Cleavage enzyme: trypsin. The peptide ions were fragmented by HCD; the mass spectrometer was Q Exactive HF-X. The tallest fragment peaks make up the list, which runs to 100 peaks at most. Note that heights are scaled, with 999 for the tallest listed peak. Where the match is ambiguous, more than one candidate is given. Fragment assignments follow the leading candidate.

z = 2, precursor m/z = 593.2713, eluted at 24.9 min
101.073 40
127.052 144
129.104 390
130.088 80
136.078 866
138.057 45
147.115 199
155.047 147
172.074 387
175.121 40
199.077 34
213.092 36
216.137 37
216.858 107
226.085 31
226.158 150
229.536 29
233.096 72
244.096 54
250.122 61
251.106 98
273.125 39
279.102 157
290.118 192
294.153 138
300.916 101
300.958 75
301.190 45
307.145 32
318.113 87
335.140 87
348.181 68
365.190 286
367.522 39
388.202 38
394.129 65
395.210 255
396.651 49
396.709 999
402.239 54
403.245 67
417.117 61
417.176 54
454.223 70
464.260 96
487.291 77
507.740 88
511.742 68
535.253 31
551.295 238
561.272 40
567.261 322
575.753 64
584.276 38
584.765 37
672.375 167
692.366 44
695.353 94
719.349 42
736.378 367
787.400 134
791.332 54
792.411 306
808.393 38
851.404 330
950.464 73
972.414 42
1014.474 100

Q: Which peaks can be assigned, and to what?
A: y1 +R (175.121), y3 +YG (395.210), y5 +GD (567.261), y6 +K (695.353), y6++ (348.181), y7 +P (792.411), y7++ (396.709), y8++ +D (454.223), y9++ +D (511.742), b2 +YD (279.102), b3 +D (394.129), b7 (791.332), y7-NH3++ (388.202), a2 (251.106), parent-NH3++ (584.765), PKGDY internal (561.272), Imm-Y (136.078)

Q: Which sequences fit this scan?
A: YDDPKGDYGR
Conf.: 99%
Also possible: none found